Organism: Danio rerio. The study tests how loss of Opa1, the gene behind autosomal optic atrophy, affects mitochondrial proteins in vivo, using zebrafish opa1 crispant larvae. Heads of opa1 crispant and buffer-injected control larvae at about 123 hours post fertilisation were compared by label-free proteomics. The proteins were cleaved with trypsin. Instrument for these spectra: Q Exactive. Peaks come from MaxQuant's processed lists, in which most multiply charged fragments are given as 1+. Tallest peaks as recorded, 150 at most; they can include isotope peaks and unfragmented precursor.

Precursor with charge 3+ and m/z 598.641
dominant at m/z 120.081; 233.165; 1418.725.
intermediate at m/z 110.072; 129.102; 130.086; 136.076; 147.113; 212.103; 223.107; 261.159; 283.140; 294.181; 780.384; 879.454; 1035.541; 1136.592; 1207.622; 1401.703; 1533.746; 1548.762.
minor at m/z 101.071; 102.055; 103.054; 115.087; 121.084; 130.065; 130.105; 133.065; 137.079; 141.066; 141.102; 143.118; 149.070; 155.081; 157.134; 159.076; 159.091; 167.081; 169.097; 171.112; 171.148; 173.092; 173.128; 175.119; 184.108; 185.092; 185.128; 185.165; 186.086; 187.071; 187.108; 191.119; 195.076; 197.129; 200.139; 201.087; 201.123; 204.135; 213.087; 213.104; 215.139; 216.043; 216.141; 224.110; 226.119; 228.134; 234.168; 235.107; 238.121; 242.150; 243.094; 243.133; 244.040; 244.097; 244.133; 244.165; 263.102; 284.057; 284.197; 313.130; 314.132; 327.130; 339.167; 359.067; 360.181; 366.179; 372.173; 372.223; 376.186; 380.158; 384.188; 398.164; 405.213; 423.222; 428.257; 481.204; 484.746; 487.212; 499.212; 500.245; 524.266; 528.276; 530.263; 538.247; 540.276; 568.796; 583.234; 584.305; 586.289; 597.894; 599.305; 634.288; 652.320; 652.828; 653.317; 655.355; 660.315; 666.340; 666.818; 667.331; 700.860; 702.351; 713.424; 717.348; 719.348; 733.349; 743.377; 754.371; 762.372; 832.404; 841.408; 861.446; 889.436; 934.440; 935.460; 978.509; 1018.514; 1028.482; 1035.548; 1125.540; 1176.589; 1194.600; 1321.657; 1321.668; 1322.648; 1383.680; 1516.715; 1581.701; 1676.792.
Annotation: y(1) +K = 147.113, y(2) +F = 294.181, y(3) +E = 423.222, y(4) +D = 538.247, y(5) +K = 666.340, y(6) +N = 780.384, y(7) +V = 879.454, y(8) +V = 978.509, y(9) +G = 1035.548, y(10) +T = 1136.592, y(10)++ = 568.796, y(11) +A = 1207.622, y(12) +N = 1321.668, y(13) +P = 1418.725, y(14) +D = 1533.746, b(2) +LF = 261.159, b(3) +D = 376.186, y(1)-H2O = 129.102, y(1)-NH3 = 130.086, y(3)-H2O = 405.213, y(6)-H2O = 762.372, y(7)-H2O = 861.446, y(9)-NH3 = 1018.514, y(12)-NH3++ = 652.828, y(13)-NH3 = 1401.703, y(13)-H2O++ = 700.860, y(14)-NH3 = 1516.715, y(15)-NH3++ = 832.404, a(2) = 233.165, TG-H2O internal = 141.066, AT-H2O internal = 155.081, TG internal = 159.076, AT internal = 173.092, PN-CO internal = 184.108, DP-CO internal = 185.092, NA internal = 186.086, PN internal = 212.103, DP internal = 213.087, FD-CO internal = 235.107, FD internal = 263.102, PNA internal = 283.140, DPN internal = 327.130, PNAT internal = 384.188, DPNA internal = 398.164, NKDE internal = 487.212, PNATGV internal = 540.276, imm(E) = 102.055, imm(F) = 120.081, imm(F) M+1 = 121.084, y(1)-H2O M+1 = 130.105, PN internal M+1 = 213.104, a(2) M+1 = 234.168
Ranking:
#1 LFDPNATGVVNKDEFK	99%
PTMs: none
Intensity explained: 65%
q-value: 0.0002
Protein's organism: Danio rerio
Order taken from the database: L1-F2